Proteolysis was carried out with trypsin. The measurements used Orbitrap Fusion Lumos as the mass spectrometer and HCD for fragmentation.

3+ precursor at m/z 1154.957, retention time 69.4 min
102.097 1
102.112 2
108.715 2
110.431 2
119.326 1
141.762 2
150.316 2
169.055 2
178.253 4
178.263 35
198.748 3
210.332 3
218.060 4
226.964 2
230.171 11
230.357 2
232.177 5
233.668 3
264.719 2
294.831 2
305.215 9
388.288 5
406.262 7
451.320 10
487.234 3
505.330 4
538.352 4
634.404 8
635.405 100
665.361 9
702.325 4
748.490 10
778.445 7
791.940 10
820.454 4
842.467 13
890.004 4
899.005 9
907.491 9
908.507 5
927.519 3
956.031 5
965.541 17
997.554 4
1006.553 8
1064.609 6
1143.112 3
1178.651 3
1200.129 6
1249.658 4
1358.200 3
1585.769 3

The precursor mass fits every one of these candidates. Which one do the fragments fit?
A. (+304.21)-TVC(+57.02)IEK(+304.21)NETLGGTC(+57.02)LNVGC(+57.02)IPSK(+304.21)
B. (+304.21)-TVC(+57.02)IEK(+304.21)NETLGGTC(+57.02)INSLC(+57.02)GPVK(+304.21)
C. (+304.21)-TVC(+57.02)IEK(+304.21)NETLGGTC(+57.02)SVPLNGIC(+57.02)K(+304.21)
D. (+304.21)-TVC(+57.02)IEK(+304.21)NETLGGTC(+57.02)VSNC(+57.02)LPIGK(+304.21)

Chosen: A ((+304.21)-TVC(+57.02)IEK(+304.21)NETLGGTC(+57.02)LNVGC(+57.02)IPSK(+304.21)). In terms of matched b and y ions, the counts are 22 for A, 16 for B, 12 for C and 12 for D.

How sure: 99%
Peak annotations: y3 635.405, y6 965.541, b9^2 842.467, y1 451.320, y4 748.490, b8^2 791.940, b10^2 899.005, b3 665.361, intact tag 305.215, b5 907.491, b13^2 1006.553, b1 406.262, b4 778.445, b16^2 1200.129, y7 1064.609, b12^2 956.031, b2 505.330, y2 538.352, b10-H2O^2 890.004, b13-H2O^2 997.554, b17^2 1249.658, int(GC(+57.02)) 218.060, b19^2 1358.200, int(C(+57.02)LNV) 487.234, b11^2 927.519, y8 1178.651, b15^2 1143.112